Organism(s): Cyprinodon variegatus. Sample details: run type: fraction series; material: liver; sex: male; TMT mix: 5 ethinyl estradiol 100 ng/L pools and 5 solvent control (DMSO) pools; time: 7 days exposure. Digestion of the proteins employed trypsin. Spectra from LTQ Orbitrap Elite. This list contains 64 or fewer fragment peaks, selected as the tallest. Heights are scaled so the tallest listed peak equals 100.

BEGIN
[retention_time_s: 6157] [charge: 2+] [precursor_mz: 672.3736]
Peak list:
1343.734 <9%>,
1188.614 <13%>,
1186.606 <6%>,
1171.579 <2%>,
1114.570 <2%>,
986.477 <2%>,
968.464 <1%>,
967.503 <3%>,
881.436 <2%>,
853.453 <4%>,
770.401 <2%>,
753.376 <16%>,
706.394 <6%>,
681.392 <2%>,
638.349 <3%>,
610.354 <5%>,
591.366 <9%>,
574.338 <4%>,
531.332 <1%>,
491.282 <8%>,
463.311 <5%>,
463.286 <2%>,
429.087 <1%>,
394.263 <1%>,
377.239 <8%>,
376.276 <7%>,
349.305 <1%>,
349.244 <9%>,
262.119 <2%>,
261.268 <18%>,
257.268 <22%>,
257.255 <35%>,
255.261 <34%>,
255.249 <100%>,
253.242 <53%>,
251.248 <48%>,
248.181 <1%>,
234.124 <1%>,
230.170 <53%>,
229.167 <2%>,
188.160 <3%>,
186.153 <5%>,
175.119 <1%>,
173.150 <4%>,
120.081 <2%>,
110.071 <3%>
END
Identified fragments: y1 at 376.276, y2 at 463.311, y3 at 591.366, y4 at 706.394, y6 at 967.503, b1 at 377.239, b2 at 491.282, b3 at 638.349, b4 at 753.376, b5 at 881.436, b6 at 968.464, y3-NH3 at 574.338, a1 at 349.244, a2 at 463.286, a3 at 610.354, precursor at 1343.734, F immonium at 120.081, intact tag at 230.170
Assignment: [+229.1629]-FNFDQSK[+229.1629]
Estimated confidence: 99%
PTMs: a TMT 6/10/11-plex tag on the N-terminus and a TMT 6/10/11-plex tag on K7; Precursor error: +2.9 ppm; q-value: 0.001; Protein: Dipeptidyl peptidase 3 (A0A3Q2E713); Position in protein: 468-474; Neutral mass: 1342.733 Da; Order taken from the database: none